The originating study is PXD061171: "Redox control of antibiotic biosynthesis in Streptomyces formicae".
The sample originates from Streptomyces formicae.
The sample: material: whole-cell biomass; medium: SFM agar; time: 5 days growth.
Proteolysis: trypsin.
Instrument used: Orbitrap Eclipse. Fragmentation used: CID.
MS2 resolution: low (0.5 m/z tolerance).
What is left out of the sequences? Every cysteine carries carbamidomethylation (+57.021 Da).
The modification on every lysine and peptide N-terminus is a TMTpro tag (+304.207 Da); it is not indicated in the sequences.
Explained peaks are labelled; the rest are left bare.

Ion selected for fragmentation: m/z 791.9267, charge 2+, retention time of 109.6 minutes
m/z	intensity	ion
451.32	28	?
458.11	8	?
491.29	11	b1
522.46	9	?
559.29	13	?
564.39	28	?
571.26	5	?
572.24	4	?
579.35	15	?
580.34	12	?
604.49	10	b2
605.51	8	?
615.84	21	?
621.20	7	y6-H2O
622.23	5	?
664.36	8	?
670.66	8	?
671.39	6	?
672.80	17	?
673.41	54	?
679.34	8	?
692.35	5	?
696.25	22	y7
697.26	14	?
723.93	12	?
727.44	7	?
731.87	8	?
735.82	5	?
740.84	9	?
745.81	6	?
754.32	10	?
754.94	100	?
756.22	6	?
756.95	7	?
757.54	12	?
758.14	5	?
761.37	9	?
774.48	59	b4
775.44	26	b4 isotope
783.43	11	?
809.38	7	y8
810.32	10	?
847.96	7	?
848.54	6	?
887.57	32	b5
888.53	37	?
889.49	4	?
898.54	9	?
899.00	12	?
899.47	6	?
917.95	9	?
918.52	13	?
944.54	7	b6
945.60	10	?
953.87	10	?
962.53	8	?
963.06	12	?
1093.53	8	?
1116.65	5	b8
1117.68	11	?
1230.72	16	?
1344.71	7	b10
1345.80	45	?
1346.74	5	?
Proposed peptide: WLGLLGGDLDYG (0.99)
Modifications: only the fixed ones; Chemical formula: C68[13C]7H112N14[15N]2O21; Calculated monoisotopic mass: 1581.8363 Da; Mass error: +1.6 ppm; Protein match: Choline dehydrogenase (KY5_4921, A0A291QE08); Position in protein: 54-65; Species: Streptomyces formicae; Observed mass: 1581.839 Da; Cleavage: one end was not made by the enzyme; Order not shown by the fragments: G3-L4, G7-D8, L9-D10, Y11-G12